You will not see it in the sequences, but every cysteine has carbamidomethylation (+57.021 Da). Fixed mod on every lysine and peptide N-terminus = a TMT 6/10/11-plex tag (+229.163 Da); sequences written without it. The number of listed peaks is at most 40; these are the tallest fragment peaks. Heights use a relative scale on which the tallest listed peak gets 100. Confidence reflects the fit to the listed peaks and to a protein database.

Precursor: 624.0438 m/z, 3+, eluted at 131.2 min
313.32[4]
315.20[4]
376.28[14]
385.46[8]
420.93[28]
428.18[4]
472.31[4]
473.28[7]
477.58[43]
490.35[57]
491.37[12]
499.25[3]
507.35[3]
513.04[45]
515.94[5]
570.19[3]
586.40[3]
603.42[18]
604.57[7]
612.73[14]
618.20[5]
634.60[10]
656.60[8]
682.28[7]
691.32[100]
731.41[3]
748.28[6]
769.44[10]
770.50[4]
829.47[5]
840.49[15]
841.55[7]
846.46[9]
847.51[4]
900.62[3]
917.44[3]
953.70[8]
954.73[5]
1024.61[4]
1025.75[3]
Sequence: GLANAIALADQLNK, 0.99
Molecular formula: C77[13C]8H146N20[15N]2O24; Calculated monoisotopic mass: 1869.1089 Da; Matched intensity: 85%; Source protein: Niemann-Pick type protein 1B (PAPYR_1949, A0ABQ8UVJ2); Measured neutral mass: 1869.110 Da; Specificity: one end was not made by the enzyme; Residues the ladder does not order: G1-I6
Ions assigned: y1 (376.28) | b7++ (420.93) | y2-H2O (472.31) | y2-NH3 (473.28) | b8++ (477.58) | y2 (490.35) | y2 13C (491.37) | b9++ (513.04) | y7++ (515.94) | y3-NH3 (586.40) | y3 (603.42) | y3 13C (604.57) | b11++ or y10-H2O++ (634.60) | b12++ (691.32) | y4 (731.41) | b6 (769.44) | b6 13C (770.50) | y5-NH3 (829.47) | b7 (840.49) | b7 13C (841.55) | y5 (846.46) | y5 13C (847.51) | y6 (917.44) | b8 (953.70) | b8 13C (954.73) | b9 (1024.61)

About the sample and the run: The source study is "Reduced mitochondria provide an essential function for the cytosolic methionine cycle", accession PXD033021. The sample comes from Paratrimastix pyriformis. Experimental condition: material: cells; tmt channels: differential centrifugation subcellular fractions (LOPIT). The enzyme used for digestion was trypsin. The instrument was Orbitrap Fusion, and the fragmentation method was CID. Low-resolution MS/MS; allow 0.5 m/z on fragment masses.